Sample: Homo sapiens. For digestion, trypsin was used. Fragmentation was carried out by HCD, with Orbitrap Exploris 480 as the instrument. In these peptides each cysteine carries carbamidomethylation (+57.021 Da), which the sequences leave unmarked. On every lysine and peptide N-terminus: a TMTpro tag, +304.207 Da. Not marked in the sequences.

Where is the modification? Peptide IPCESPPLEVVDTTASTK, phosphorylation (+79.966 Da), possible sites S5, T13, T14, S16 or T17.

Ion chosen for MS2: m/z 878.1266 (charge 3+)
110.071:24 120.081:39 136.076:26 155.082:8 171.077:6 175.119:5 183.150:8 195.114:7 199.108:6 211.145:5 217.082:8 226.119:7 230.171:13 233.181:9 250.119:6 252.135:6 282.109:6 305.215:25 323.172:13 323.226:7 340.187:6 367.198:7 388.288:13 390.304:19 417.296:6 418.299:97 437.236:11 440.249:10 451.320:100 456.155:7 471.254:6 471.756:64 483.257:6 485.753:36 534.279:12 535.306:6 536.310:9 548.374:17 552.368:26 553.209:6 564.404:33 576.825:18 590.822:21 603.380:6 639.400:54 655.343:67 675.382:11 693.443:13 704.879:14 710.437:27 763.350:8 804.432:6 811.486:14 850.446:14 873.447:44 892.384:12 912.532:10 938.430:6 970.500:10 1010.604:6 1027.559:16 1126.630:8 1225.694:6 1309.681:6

The site is S5: IPCES[Phospho]PPLEVVDTTASTK. Modification at S5 explains y6 at 912.532, y7 at 1027.559 and y8 at 1126.630; modification at T13 does not. y5 at 811.486, y6 at 912.532 and y7 at 1027.559 can be explained by S5 but not by T14. y3 at 639.400, y4 at 710.437 and y7 at 1027.559 will fit S5 but will not fit S16.

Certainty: 0.90
Ion assignments: 451.320 is y1, 552.368 is y2, 639.400 is y3, 710.437 is y4, 811.486 is y5, 912.532 is y6, 1027.559 is y7, 1126.630 is y8, 1225.694 is y9, 418.299 is b1, 675.382 is b3, 804.432 is b4, 873.447 is b5-H3PO4, 970.500 is b6-H3PO4, 1309.681 is b9-H3PO4, 390.304 is a1, 183.150 is PL-CO internal, 195.114 is PP internal, 211.145 is PL internal, 217.082 is DT internal, 340.187 is PLE internal, 536.310 is PPLEV internal, 305.215 is whole tag